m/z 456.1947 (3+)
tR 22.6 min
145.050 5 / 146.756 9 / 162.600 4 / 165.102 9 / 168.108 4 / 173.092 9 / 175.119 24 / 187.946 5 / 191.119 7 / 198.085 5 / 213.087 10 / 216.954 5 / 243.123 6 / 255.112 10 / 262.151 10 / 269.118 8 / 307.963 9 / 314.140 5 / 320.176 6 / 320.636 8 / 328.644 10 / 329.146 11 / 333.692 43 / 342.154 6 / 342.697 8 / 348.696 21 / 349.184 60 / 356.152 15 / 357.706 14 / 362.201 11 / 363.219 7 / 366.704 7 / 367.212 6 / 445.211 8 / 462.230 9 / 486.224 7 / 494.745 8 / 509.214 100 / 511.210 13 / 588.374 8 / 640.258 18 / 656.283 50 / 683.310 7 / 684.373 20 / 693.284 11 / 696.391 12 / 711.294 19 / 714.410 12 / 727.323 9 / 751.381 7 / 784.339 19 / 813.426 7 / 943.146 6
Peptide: not identified
Observed mass: 1365.562 Da

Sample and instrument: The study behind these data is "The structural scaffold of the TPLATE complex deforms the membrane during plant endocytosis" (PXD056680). Taxon: Arabidopsis thaliana. The protein sample was treated with trypsin for digestion.